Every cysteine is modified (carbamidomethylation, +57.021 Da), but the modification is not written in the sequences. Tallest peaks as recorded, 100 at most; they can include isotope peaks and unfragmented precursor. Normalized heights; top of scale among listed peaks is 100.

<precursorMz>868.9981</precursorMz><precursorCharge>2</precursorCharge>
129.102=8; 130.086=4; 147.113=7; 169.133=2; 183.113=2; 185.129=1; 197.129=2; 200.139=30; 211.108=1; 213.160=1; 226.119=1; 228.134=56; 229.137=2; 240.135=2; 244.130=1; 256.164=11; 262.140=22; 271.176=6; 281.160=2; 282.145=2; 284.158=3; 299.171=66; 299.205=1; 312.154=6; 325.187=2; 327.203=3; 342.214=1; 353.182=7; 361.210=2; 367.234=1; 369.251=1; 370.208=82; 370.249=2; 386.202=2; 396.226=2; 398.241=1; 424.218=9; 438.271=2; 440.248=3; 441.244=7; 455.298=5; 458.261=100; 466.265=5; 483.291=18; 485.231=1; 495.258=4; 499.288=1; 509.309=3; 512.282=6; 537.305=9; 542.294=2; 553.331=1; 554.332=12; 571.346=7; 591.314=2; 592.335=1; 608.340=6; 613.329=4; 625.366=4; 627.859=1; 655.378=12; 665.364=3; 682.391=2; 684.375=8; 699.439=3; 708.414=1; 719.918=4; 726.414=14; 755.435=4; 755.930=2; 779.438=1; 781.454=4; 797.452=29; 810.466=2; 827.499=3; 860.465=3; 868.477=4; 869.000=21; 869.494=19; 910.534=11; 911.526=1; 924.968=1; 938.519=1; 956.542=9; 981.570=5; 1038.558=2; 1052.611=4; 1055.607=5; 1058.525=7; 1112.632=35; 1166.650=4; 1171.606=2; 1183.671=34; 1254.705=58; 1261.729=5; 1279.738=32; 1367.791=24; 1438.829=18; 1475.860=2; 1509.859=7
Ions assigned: {"458.26": "y4", "370.21": "b4", "299.17": "b3", "1254.71": "y12", "228.13": "b2", "1112.63": "y10", "1183.67": "y11", "1279.74": "b13", "200.14": "a2", "1367.79": "y13", "262.14": "y2", "869.00": "p²⁺", "869.49": "p²⁺ isotope", "483.29": "b5", "1438.83": "y14", "554.33": "b6", "256.16": "LAA internal", "537.31": "b6-NH3", "956.54": "y8", "129.10": "y1-H2O", "147.11": "y1", "571.35": "y5", "1509.86": "y15", "353.18": "b4-NH3", "608.34": "b7-NH3", "312.15": "PVD internal", "271.18": "a3", "1261.73": "b13-H2O", "455.30": "a5", "1055.61": "y9", "466.27": "b5-NH3", "755.44": "y15²⁺", "781.45": "b9", "1166.65": "b12", "625.37": "b7", "719.92": "y14²⁺", "130.09": "y1-NH3", "699.44": "y6", "440.25": "y4-H2O", "665.36": "b8-NH3", "327.20": "AAIA internal", "827.50": "y7", "810.47": "y7-NH3", "682.39": "b8", "169.13": "PV-CO internal", "386.20": "EQK internal", "1475.86": "b15", "282.15": "b3-NH3", "229.14": "b2 isotope", "281.16": "b3-H2O", "197.13": "PV internal", "1038.56": "b11", "361.21": "y3", "342.21": "a4", "185.13": "LA internal", "499.29": "EQKI internal", "369.25": "LAAI internal", "244.13": "y2-H2O", "627.86": "y12²⁺", "211.11": "b2-NH3", "592.34": "y11²⁺", "553.33": "y5-H2O"}
ID: NLAAIAAGVEQKIPVDK - 99%
Mods: none | Chemical formula: C77H133N21O24 | Precursor mass error: -0.9 ppm | Bond coverage: 15 of 16 | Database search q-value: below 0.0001 | Observed mass: 1735.982 Da | Residues whose order the peaks leave open: N1-L2

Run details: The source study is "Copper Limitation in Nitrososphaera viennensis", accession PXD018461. Sample source (organism): Nitrososphaera viennensis EN76. Conditions of this sample: strain: EN76; material: cells; treatment: copper limitation (TETA chelator); time: 13 days; extract: TRIzol protein extract. Proteins were subjected to digestion with trypsin. Measurements were performed with Q Exactive Plus as the instrument. The peak lists were processed by MaxQuant, which moves fragments of known charge to their 1+ m/z.